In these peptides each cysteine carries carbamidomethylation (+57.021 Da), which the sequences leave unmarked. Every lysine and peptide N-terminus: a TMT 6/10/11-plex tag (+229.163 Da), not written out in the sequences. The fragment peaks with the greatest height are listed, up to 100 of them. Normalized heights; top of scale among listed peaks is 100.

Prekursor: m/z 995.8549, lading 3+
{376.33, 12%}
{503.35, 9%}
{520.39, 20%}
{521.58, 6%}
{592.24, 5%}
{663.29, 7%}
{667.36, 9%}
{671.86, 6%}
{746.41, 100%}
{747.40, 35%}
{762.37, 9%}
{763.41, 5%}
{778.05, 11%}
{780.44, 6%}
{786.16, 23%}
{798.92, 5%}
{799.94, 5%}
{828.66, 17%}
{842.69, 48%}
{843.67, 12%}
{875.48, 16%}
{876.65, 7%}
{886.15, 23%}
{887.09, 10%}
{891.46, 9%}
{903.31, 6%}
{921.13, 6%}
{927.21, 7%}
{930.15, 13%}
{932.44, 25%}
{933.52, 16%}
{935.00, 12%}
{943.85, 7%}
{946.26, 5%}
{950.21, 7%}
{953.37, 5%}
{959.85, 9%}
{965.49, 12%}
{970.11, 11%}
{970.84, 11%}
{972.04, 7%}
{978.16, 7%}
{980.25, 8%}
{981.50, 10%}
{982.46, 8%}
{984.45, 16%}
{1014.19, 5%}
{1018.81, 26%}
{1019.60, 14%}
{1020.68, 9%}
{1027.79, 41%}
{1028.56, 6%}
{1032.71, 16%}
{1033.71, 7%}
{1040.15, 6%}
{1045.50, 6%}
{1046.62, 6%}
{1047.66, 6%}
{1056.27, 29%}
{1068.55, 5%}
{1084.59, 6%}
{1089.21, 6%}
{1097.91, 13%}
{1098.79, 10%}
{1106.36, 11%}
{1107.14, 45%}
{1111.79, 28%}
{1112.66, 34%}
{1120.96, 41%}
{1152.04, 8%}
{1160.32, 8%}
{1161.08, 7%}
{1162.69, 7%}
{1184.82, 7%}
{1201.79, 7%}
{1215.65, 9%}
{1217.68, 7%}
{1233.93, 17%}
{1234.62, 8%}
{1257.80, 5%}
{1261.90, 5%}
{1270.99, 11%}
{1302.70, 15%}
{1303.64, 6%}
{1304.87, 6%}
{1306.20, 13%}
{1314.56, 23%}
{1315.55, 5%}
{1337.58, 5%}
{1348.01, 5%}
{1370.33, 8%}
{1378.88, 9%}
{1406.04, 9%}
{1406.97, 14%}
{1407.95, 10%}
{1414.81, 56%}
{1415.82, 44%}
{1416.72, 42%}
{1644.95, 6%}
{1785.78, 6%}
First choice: ESGCVLGLRPGAQESPVSWPEGSK
Estimated confidence: 0.99
Modifications: only the fixed ones; Elemental formula: C124[13C]8H211N33[15N]2O41S; Theoretical neutral mass: 2984.5432 Da; Error: -0.1 ppm; Share of listed intensity explained: 48%; Bonds covered: 16 of 23; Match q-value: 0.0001; Protein: Coiled-coil domain-containing protein 9B (CCDC9B, Q6ZUT6); Protein positions: 434-457; Measured neutral mass: 2984.543 Da; Order not shown by the fragments: G7-L8, P10-A12, P16-V17, S18-W19, P20-E21, G22-S23
Assigned peaks:
746.41,y5
842.69,b14²⁺
1027.79,y17²⁺ or b18²⁺
1120.96,b19²⁺
747.40,y5+i
1112.66,y19²⁺
1056.27,y18²⁺
1111.79,b19-H2O²⁺
932.44,b7 or y6
1314.56,y23²⁺
886.15,b15²⁺
520.39,y3
1233.93,b21²⁺ or y21-NH3²⁺
828.66,y21³⁺
984.45,b17²⁺
875.48,b6
1302.70,y10
376.33,y1
778.05,b13²⁺
1270.99,y22²⁺
970.84,y16²⁺
503.35,b3 or y3-NH3
1215.65,y9
762.37,b5
1160.32,b20-H2O²⁺
663.29,b4
1201.79,b9
876.65,b6+i
521.58,y3+i
780.44,y12²⁺
1045.50,b8
1303.64,y10+i
763.41,b5+i

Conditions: The analysed material came from Homo sapiens. Experimental condition: fraction: 5. Proteins were cut into peptides with trypsin. Tandem mass spectra were obtained on Orbitrap Fusion Lumos by means of CID fragmentation. Low-resolution MS/MS; allow 0.5 m/z on fragment masses.